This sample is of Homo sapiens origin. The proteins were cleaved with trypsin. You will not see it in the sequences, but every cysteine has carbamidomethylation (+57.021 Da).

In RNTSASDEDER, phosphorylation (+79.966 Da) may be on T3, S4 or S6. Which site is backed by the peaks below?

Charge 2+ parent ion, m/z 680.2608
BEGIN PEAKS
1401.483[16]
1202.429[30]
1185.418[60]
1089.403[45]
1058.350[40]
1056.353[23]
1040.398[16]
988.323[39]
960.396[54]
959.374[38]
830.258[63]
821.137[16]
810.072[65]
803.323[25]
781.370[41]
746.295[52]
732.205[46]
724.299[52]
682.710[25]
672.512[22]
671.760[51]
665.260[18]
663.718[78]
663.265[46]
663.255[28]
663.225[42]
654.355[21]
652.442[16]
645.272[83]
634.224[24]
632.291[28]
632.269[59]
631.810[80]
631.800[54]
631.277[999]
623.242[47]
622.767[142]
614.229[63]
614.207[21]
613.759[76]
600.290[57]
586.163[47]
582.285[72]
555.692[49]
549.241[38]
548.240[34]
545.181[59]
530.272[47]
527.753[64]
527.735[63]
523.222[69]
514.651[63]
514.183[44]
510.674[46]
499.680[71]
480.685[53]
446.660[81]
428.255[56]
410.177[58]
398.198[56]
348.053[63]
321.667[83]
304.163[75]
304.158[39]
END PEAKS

S6 fits b5 at 530.272 and y6 at 830.258; the alternative, S4, fails to. ion(s): b5 at 530.272, y6 at 830.258 and y8 at 988.323 | fits: S6 | does not fit: T3. Result: site S6, RNTSAS(ph)DEDER.

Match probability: 0.98
Annotated peaks: 304.16: y2, 530.27: b5, 545.18: y9 2+, 548.24: y4, 631.28: prec-H3PO4 2+, 663.26: y5, 671.76: prec-NH3 2+, 803.32: y7-H3PO4, 830.26: y6, 988.32: y8, 1056.35: b9, 1185.42: b10